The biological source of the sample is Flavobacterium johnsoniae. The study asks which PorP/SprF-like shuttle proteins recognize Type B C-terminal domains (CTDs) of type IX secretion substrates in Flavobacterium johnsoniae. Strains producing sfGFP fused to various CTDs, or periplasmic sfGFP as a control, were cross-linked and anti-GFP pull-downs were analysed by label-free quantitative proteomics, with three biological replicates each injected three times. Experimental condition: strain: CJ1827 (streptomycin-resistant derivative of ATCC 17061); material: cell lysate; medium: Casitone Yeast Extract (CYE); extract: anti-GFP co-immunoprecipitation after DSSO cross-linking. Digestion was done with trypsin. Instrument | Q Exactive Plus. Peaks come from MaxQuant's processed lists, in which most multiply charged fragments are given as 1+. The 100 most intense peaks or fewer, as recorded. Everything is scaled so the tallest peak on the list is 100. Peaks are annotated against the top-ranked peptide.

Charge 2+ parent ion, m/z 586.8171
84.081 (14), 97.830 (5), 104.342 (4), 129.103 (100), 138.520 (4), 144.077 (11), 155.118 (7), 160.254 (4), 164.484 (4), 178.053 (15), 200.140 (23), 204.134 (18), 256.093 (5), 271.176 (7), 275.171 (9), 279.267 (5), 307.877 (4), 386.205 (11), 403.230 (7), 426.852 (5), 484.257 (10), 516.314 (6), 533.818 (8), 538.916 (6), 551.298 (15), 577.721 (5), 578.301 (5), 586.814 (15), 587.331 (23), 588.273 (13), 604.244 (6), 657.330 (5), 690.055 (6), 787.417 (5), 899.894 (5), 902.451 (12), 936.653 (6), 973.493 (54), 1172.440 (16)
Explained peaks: y5 516.314; y8 +AEA 787.417; y9 +D 902.451; y10 +A 973.493; y11 2+ +K 551.298; b2 +AK 200.140; b3 +A 271.176; b4 +D 386.205; b7 +AEA 657.330; y1-H2O 129.103; p-NH3 2+ 578.301; p 2+ 586.814; imm(K-NH3) 84.081
Best candidate: AKADAEAAAK[Formyl]AK
ID confidence: 0.40
Observed mass: 1171.620 Da